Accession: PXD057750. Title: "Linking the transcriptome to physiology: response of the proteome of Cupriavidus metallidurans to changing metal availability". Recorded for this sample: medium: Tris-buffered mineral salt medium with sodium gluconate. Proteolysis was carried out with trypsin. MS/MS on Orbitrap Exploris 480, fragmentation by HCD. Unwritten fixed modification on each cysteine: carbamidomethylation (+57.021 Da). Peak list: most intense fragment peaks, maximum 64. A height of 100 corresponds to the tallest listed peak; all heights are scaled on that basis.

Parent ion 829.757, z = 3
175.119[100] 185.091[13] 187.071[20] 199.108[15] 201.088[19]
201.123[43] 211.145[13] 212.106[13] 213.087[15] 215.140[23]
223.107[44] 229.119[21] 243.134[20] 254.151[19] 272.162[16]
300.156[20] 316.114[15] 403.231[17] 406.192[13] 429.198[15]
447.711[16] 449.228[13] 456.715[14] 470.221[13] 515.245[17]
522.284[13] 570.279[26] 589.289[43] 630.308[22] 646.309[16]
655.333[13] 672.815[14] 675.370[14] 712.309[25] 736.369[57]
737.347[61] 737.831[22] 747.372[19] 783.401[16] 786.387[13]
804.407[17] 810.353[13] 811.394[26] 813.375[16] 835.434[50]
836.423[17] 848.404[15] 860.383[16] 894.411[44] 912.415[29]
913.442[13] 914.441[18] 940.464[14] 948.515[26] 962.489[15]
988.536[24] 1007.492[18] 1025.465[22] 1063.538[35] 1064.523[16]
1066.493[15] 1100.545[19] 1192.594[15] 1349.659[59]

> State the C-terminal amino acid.
Arginine (R)

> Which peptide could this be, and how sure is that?
GHM[Oxidation]IADAVTIIGTQDIVFGEIDR - 0.99

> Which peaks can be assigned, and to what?
mz,ion
175.119,y1
254.151,AVT-H2O internal
272.162,AVT internal
300.156,IAD internal
403.231,y3
406.192,b8(2+)
447.711,b9-H2O(2+)
456.715,b9(2+)
515.245,y4-NH3
589.289,y5
712.309,b7
736.369,y6
835.434,y7
894.411,b9-H2O
912.415,b9
948.515,y8
1007.492,b10-H2O
1063.538,y9
1349.659,y12

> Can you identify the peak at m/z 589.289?
m/z 589.289 is y5: the last 5 residues (GEIDR), charge 1+.